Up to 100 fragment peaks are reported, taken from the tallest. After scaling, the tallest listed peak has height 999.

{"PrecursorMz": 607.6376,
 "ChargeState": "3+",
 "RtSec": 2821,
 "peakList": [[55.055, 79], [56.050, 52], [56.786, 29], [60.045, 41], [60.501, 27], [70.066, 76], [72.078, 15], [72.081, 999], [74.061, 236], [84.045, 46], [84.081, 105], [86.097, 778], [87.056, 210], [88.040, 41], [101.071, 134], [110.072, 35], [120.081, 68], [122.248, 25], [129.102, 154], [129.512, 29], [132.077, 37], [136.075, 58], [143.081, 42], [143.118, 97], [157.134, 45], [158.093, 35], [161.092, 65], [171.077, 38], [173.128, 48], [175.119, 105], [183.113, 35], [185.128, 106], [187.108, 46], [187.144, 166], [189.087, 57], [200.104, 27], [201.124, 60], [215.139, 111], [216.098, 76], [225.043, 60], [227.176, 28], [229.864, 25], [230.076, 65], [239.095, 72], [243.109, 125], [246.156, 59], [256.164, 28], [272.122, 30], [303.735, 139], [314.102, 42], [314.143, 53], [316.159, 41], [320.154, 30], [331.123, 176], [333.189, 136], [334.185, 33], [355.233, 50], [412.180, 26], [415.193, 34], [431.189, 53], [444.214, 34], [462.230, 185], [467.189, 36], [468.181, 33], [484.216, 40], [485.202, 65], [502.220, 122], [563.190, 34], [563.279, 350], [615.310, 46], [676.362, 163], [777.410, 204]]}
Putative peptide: STNQAITNDVTLTESAR
Estimated confidence: 0.99
Also possible: none
PTMs: none; Error: -0.1 ppm; Intensity explained: 76%; Cleavages seen: 11 of 16; Taxon: Fructobacillus tropaeoli; Precursor neutral mass: 1819.891 Da; Stretches of unproven order: S1-T2, N3-Q4, T7-V10
Fragment assignments: 175.119 is y1 | 246.156 is y2 | 333.189 is y3 | 462.230 is y4 | 563.279 is y5 | 676.362 is y6 | 777.410 is y7 | 189.087 is b2 | 431.189 is b4 | 502.220 is b5 | 615.310 is b6 | 158.093 is y1-17 | 316.159 is y3-17 | 171.077 is b2-18 | 484.216 is b5-18 | 485.202 is b5-17 | 60.045 is a1 | 161.092 is a2 | 157.134 is int AI-28 | 173.128 is int VT-28 | 183.113 is int VT-18 | 185.128 is int AI | 187.144 is int IT-28 | 200.104 is int QA | 201.124 is int VT | 215.139 is int IT | 216.098 is int TN | 230.076 is int ND | 243.109 is int NQ | 314.143 is int NQA | 331.123 is int TND | 415.193 is int TNQA | 72.081 is V immonium | 74.061 is T immonium | 84.045 is E-18 immonium | 86.097 is L/I immonium | 87.056 is N immonium | 88.040 is D immonium | 101.071 is Q immonium

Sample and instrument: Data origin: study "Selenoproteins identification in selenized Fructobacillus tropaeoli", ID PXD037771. The sample is from Fructobacillus tropaeoli. Experimental condition: strain: CRL 2034; material: cell-free extract; medium: MRSf; time: 24 h growth; extract: size-exclusion chromatography selenium peak fraction, trypsin digest. Proteins were cut into peptides with trypsin. MS2 spectra: HCD, acquired on Q Exactive HF.